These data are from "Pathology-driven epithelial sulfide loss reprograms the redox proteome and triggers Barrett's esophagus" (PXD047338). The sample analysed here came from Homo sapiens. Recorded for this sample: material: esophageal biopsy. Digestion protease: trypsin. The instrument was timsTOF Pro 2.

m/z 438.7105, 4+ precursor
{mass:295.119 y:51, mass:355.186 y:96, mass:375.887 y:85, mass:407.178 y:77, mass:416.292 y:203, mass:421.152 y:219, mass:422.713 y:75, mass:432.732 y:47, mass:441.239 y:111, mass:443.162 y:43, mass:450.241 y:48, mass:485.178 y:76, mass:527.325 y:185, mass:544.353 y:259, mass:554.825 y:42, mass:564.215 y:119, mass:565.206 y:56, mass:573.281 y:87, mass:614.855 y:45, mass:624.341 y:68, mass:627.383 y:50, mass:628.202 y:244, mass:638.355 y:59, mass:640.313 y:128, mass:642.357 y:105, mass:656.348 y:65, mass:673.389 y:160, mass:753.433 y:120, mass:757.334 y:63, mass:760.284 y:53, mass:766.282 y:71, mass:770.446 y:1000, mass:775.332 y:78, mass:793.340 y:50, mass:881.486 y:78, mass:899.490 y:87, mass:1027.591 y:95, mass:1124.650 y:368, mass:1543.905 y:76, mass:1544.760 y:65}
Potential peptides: {"(ac)-M(ox)EGHDPKEPEQLRK": "99%"}
PTMs: acetylation on the N-terminus and oxidation on M1 | Molecular formula: C73H118N22O26S | Mass error: -10.2 ppm | Matched intensity: 63% | Residues the ladder does not order: M1-D5, L12-K14
Fragment ions:
416.292,y3
544.353,y4
673.389,y5
770.446,y6
899.490,y7
450.241,y7^2
1027.591,y8
1124.650,y9
628.202,b5
527.325,y4-NH3
753.433,y6-NH3
881.486,y7-H2O
441.239,y7-H2O^2
1544.760,y13-H2O
422.713,precursor-CH4SO^4
624.341,PEQLR internal